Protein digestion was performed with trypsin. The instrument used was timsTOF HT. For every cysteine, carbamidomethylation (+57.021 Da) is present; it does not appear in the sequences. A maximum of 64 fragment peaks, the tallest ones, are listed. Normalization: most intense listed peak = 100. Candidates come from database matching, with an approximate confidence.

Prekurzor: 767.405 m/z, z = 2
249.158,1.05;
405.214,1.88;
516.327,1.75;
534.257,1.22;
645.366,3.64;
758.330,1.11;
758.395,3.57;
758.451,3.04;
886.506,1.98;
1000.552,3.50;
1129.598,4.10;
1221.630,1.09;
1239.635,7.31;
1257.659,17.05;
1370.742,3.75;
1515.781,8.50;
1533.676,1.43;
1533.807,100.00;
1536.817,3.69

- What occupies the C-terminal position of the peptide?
  Residue: arginine (R).

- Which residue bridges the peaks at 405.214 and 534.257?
  The observed gap, 129.043, agrees with the residue mass of glutamate (E), 129.043.

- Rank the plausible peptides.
  YIQENQLENVKR (99%)

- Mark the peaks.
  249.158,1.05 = a(2);
405.214,1.88 = b(3);
516.327,1.75 = y(4);
534.257,1.22 = b(4);
645.366,3.64 = y(5);
758.330,1.11 = none;
758.395,3.57 = precursor-H2O²⁺;
758.451,3.04 = y(6);
886.506,1.98 = y(7);
1000.552,3.50 = y(8);
1129.598,4.10 = y(9);
1221.630,1.09 = none;
1239.635,7.31 = y(10)-H2O;
1257.659,17.05 = y(10);
1370.742,3.75 = y(11);
1515.781,8.50 = none;
1533.676,1.43 = none;
1533.807,100.00 = precursor;
1536.817,3.69 = none

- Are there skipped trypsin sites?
  1 altogether: after K11.

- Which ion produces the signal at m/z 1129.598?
  m/z 1129.598, ion y(9), the last 9 residues (ENQLENVKR), charge 1+.

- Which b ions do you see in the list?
  b3 and b4.

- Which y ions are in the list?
  y4, y5, y6, y7, y8, y9, y10 and y11.